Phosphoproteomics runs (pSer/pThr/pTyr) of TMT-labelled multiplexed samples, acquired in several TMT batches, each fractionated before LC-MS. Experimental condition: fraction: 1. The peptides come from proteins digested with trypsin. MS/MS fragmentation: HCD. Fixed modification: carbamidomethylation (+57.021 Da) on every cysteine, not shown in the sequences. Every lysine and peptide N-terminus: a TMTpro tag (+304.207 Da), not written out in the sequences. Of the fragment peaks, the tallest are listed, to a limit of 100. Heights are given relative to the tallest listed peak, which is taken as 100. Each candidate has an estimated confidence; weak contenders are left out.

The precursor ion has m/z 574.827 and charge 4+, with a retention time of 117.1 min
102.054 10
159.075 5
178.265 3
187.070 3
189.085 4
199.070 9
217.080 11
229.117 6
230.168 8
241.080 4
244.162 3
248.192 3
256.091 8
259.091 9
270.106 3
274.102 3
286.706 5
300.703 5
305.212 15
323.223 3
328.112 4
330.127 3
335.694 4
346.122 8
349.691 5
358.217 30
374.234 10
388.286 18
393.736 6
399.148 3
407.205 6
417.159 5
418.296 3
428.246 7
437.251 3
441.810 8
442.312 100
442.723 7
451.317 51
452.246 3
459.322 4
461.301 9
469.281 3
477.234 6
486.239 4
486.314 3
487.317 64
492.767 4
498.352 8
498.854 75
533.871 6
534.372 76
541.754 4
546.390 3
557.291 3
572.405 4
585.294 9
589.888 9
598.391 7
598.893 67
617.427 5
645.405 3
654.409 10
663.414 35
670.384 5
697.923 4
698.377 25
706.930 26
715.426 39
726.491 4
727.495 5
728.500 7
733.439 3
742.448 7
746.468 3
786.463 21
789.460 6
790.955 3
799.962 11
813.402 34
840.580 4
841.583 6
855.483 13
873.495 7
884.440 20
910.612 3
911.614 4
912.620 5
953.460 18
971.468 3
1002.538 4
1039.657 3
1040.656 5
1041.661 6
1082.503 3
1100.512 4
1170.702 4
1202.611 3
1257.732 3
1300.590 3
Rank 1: S(ph)LLDASEEAIKK
Probability correct: 0.99
Chemical formula: C80[13C]21H174N17[15N]6O33P
Backbone bonds with an ion: 10 of 11
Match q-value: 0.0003
Precursor neutral mass: 2295.279 Da
Peak assignments:
102.054  imm. E
159.075  internal-AS
187.070  internal-DA
189.085  internal-SE-CO
199.070  internal-SE-H2O
217.080  internal-SE
229.117  internal-LD
241.080  internal-EE-H2O
256.091  internal-DAS-H2O
259.091  internal-EE
274.102  internal-DAS
305.212  cleaved tag
328.112  internal-SEE-H2O
330.127  internal-EEA
346.122  internal-SEE
417.159  internal-ASEE
442.312  y2++
451.317  y1
487.317  b2-H3PO4
498.854  y3++
534.372  y4++
546.390  internal-IK
585.294  b2
589.888  y5-H2O++
598.893  y5++
617.427  internal-AIK
654.409  y6-H2O++
663.414  y6++
670.384  a3
697.923  y7-H2O++
698.377  b3
706.930  y7++
715.426  b4-H3PO4
733.439  y8-H2O++
742.448  y8++
746.468  internal-EAIK
786.463  b5-H3PO4
790.955  y9-H2O++
799.962  y9++
813.402  b4
873.495  b6-H3PO4
884.440  b5
953.460  b6-H2O
971.468  b6
1002.538  b7-H3PO4
1082.503  b7-H2O
1100.512  b7
1202.611  b9-H3PO4
1300.590  b9